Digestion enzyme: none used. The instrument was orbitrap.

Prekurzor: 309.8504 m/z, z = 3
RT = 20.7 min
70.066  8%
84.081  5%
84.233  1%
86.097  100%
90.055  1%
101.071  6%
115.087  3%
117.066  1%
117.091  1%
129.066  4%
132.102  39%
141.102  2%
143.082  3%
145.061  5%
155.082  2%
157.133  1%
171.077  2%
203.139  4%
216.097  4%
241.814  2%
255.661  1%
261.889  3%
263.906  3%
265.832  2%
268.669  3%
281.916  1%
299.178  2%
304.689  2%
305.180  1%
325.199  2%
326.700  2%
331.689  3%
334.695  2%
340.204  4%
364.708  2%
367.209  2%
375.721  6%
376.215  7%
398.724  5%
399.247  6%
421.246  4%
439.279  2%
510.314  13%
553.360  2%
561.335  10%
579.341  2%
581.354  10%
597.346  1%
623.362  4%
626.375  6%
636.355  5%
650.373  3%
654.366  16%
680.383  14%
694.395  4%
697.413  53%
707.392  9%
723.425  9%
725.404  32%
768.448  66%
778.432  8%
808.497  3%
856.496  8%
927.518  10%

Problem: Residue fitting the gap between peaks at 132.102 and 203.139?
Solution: Gap of 71.037 observed, consistent with residue mass 71.037 for alanine (A).

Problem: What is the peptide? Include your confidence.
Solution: APRGKSGAAL
Confidence: 0.99

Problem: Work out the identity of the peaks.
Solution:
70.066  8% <P immonium>
84.081  5% <K-NH3 immonium>
84.233  1% <?>
86.097  100% <L/I immonium>
90.055  1% <?>
101.071  6% <internal GA-CO>
115.087  3% <internal AA-CO>
117.066  1% <internal SG-CO>
117.091  1% <?>
129.066  4% <internal GA>
132.102  39% <y1>
141.102  2% <a2>
143.082  3% <internal AA>
145.061  5% <internal SG>
155.082  2% <?>
157.133  1% <?>
171.077  2% <?>
203.139  4% <y2>
216.097  4% <internal SGA>
241.814  2% <?>
255.661  1% <b5++>
261.889  3% <?>
263.906  3% <?>
265.832  2% <?>
268.669  3% <?>
281.916  1% <?>
299.178  2% <b6++>
304.689  2% <?>
305.180  1% <?>
325.199  2% <b3>
326.700  2% <?>
331.689  3% <?>
334.695  2% <?>
340.204  4% <?>
364.708  2% <?>
367.209  2% <?>
375.721  6% <?>
376.215  7% <?>
398.724  5% <b9++>
399.247  6% <?>
421.246  4% <?>
439.279  2% <internal PRGK>
510.314  13% <b5>
553.360  2% <?>
561.335  10% <?>
579.341  2% <b6-H2O>
581.354  10% <?>
597.346  1% <b6>
623.362  4% <?>
626.375  6% <a7>
636.355  5% <b7-H2O>
650.373  3% <?>
654.366  16% <b7>
680.383  14% <?>
694.395  4% <?>
697.413  53% <a8>
707.392  9% <b8-H2O>
723.425  9% <?>
725.404  32% <b8>
768.448  66% <?>
778.432  8% <b9-H2O>
808.497  3% <?>
856.496  8% <y9>
927.518  10% <?>

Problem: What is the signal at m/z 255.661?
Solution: The peak at m/z 255.661 is the ion b5++, which here means the first 5 residues (APRGK), charge 2+.

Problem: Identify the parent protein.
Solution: Poly [ADP-ribose] polymerase 1 (PARP1, P09874), residues 494 to 503.

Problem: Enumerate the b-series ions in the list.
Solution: b3, b5, b6, b7, b8 and b9.

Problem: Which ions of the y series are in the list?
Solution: y1, y2 and y9.